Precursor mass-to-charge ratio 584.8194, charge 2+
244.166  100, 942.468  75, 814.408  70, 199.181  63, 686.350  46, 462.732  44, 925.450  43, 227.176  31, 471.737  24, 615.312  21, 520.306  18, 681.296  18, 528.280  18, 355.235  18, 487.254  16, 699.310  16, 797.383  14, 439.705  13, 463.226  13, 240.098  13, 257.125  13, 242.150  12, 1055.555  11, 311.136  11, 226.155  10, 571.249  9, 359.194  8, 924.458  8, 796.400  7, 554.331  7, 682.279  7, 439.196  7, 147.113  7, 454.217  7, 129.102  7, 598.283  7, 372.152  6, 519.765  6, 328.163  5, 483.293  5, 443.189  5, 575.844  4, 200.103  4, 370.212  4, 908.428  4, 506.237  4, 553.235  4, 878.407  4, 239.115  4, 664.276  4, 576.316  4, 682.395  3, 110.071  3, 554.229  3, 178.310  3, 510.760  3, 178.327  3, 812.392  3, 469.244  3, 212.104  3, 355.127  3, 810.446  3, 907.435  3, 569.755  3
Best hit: ILQQAQQDPK (confidence 0.99)
Elemental formula: C50H85N15O17
Share of listed intensity explained: 81%
Measured neutral mass: 1167.624 Da
Order not fixed by the main ion series: none
Assignments:
- 147.11: y1
- 244.17: y2
- 359.19: y3
- 487.25: y4
- 615.31: y5
- 686.35: y6
- 814.41: y7
- 942.47: y8
- 471.74: y8^2
- 1055.56: y9
- 528.28: y9^2
- 227.18: b2
- 355.24: b3
- 483.29: b4
- 554.33: b5
- 682.40: b6
- 810.45: b7
- 129.10: y1-H2O
- 226.16: y2-H2O
- 469.24: y4-H2O
- 598.28: y5-NH3
- 796.40: y7-H2O
- 797.38: y7-NH3
- 924.46: y8-H2O
- 925.45: y8-NH3
- 462.73: y8-H2O^2
- 463.23: y8-NH3^2
- 519.77: y9-NH3^2
- 199.18: a2
- 576.32: precursor-NH3^2
- 200.10: int. QA
- 242.15: int. LQ
- 257.13: int. QQ
- 328.16: int. QQA
- 370.21: int. LQQ
- 372.15: int. QQD
- 443.19: int. AQQD

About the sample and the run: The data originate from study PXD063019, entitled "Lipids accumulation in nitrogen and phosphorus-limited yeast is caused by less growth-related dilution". Organisms in this study: Yarrowia lipolytica and Rhodotorula toruloides. Sample conditions: strain: IFO0880; material: cells; method: label-free data-dependent acquisition, Orbitrap Fusion Lumos. The proteins underwent trypsin digestion. Fragment ions were generated by HCD.